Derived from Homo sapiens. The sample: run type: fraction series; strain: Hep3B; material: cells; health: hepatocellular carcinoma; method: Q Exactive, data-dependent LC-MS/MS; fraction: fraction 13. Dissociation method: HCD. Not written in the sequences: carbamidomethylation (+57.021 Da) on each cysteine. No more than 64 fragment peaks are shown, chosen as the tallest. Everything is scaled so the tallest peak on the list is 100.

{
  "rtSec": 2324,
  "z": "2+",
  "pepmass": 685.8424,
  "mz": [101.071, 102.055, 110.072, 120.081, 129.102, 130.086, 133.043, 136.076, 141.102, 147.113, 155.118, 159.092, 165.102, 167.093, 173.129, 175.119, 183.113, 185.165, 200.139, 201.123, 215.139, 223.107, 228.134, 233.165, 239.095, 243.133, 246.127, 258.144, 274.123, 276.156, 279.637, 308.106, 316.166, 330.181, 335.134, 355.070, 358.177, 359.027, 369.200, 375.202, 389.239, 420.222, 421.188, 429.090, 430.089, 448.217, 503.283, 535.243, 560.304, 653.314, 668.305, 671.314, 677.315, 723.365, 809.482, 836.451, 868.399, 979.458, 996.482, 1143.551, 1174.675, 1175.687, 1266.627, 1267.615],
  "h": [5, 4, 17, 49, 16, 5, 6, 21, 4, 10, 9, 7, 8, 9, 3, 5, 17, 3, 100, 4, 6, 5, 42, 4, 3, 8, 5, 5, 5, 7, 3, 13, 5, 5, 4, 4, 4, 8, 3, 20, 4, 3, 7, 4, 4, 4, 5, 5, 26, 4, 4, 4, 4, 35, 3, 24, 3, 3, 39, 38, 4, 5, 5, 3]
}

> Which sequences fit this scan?
NLFCLYGNIEK
Est. probability: 99%
Also possible: none in contention

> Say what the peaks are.
200.14 [a2] | 120.08 [F immonium] | 228.13 [b2] | 996.48 [y8] | 1143.55 [y9] | 723.37 [y6] | 560.30 [y5] | 836.45 [y7] | 136.08 [Y immonium] | 375.20 [b3] | 129.10 [y1-H2O] | 308.11 [int. FC] | 147.11 [y1] | 243.13 [int. IE] | 421.19 [int. LFC] | 276.16 [y2] | 215.14 [int. IE-CO] | 133.04 [C(cam) immonium] | 503.28 [y4] | 274.12 [int. CL] | 130.09 [y1-NH3] | 258.14 [y2-H2O] | 246.13 [int. CL-CO] | 448.22 [int. LYGN] | 389.24 [y3] | 358.18 [b3-NH3] | 102.06 [E immonium] | 335.13 [int. YGN] | 868.40 [b7] | 979.46 [y8-NH3]